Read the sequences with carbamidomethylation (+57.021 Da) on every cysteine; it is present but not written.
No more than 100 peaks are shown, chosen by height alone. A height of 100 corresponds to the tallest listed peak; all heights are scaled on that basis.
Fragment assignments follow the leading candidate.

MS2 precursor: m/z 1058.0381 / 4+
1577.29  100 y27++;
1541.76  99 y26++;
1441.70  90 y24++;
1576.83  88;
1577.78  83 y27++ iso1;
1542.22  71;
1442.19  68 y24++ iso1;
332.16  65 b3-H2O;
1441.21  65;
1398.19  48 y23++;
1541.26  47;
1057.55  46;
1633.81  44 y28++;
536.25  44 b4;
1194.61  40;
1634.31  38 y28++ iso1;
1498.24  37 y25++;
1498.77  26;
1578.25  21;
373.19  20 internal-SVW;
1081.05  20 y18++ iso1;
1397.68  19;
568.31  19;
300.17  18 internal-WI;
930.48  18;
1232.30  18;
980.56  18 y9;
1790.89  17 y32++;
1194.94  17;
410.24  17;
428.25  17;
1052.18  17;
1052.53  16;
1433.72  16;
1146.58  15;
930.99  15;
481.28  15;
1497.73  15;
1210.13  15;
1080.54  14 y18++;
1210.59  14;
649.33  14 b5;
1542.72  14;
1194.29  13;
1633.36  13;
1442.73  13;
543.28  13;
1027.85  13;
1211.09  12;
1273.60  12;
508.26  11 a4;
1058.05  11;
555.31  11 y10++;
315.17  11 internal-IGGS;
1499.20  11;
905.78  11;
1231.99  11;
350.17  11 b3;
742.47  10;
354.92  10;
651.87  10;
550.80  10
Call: YSVWIGGSILASLSTFQQMWISKQ(deam)EYDESGPSIVHRK
How sure: uncertain, 40%
Alternatives: YSVWIGGSILASLSTFQQMWISKQEYDESGPSIVHRK picked at isotope +1 [outside chance, 20%]; YSVWIGGSILASLSTFQQ(deam)MWISKQEYDESGPSIVHRK [outside chance, 15%]; YSVWIGGSILASLSTFQ(deam)QMWISKQEYDESGPSIVHRK [outside chance, 10%]
Neutral mass: 4228.123 Da

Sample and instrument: Sample organism: Homo sapiens. Experimental condition: material: lung tissue; clinical group: adjacent non-malignant lung tissue; method: nanoLC-MS/MS, Q Exactive Plus, data-dependent, label-free. Digestion: trypsin. Frag. method: HCD.